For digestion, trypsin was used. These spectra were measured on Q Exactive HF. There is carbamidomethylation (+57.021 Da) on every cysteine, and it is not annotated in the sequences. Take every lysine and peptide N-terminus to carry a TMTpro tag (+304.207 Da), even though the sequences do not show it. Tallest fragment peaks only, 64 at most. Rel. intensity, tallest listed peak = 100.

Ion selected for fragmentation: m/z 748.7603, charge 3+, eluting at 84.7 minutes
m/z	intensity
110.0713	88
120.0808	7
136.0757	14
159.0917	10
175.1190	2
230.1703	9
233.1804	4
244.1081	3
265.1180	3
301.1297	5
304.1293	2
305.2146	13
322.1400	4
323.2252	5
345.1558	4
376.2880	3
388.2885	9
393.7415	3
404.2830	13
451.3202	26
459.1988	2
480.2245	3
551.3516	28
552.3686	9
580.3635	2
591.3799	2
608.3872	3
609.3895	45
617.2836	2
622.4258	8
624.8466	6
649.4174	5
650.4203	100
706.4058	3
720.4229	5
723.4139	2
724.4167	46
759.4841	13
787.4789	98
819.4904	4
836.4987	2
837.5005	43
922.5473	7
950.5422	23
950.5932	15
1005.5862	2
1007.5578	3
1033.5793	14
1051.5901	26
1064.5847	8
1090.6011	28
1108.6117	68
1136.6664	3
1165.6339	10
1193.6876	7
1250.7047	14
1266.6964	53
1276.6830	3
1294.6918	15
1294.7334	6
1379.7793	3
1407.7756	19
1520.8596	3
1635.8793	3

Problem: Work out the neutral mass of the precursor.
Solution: The calculation (m/z − 1.00728) × 3 returns 2243.259 Da.

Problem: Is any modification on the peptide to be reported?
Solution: No, none.

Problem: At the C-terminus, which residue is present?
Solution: It is lysine (K).

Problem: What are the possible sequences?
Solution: VFVHYTGWLLDGTK [0.99]

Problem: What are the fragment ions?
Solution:
| m/z | ion |
|---|---|
| 110.0713 | immonium H |
| 120.0808 | immonium F |
| 136.0757 | immonium Y |
| 159.0917 | immonium W |
| 244.1081 | GW internal |
| 265.1180 | YT internal |
| 301.1297 | HY internal |
| 304.1293 | YTG-H2O internal |
| 305.2146 | whole tag |
| 322.1400 | YTG internal |
| 345.1558 | TGW internal |
| 376.2880 | a1 |
| 404.2830 | b1 |
| 451.3202 | y1 |
| 459.1988 | HYTG internal |
| 551.3516 | b2 |
| 552.3686 | y2 |
| 591.3799 | y3-H2O |
| 609.3895 | y3 |
| 622.4258 | a3 |
| 650.4203 | b3 |
| 706.4058 | y4-H2O |
| 724.4167 | y4 |
| 759.4841 | a4 |
| 787.4789 | b4 |
| 819.4904 | y5-H2O |
| 837.5005 | y5 |
| 922.5473 | a5 |
| 950.5422 | b5 |
| 950.5932 | y6 |
| 1033.5793 | b6-H2O |
| 1051.5901 | b6 |
| 1090.6011 | b7-H2O |
| 1108.6117 | b7 |
| 1136.6664 | y7 |
| 1193.6876 | y8 |
| 1266.6964 | a8 |
| 1276.6830 | b8-H2O |
| 1294.6918 | b8 |
| 1294.7334 | y9 |
| 1379.7793 | a9 |
| 1407.7756 | b9 |
| 1520.8596 | b10 |
| 1635.8793 | b11 |

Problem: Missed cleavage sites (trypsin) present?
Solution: The peptide contains none.

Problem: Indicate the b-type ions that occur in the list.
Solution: b1, b2, b3, b4, b5, b6, b7, b8, b9, b10 and b11.

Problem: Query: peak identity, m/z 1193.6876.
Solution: m/z 1193.6876, ion y8, the last 8 residues (GWLLDGTK), charge 1+.